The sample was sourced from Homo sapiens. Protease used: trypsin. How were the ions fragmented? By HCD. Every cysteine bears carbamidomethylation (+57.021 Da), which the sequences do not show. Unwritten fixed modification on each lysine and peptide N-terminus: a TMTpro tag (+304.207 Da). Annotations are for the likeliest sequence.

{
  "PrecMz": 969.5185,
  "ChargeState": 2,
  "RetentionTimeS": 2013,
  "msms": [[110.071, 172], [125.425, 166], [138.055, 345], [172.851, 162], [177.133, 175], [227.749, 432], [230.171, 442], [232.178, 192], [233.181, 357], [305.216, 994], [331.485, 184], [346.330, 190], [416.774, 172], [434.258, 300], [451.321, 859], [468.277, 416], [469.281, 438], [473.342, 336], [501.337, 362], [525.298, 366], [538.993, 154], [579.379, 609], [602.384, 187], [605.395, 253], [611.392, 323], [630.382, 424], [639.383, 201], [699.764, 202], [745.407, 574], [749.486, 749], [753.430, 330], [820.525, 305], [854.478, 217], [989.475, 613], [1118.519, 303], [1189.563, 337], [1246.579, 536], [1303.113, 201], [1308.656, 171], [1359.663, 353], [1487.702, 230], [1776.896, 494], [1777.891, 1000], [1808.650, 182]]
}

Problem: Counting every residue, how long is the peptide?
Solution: Length: 12 residues.

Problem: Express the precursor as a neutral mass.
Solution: Mass (neutral) 1937.022 Da, computed as (m/z − 1.00728) × 2.

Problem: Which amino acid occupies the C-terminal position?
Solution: K (lysine).

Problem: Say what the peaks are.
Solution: y1 (451.321); y2 (579.379); y4 (749.486); y5 (820.525); y9 (1308.656); b2 (501.337); b3 (630.382); b4 (745.407); b6 (989.475); b7 (1118.519); b8 (1189.563); b9 (1246.579); b10 (1359.663); a2 (473.342); a3 (602.384); cleaved tag (305.216)

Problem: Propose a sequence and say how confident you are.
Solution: PVEDEDEAGLQK [0.99]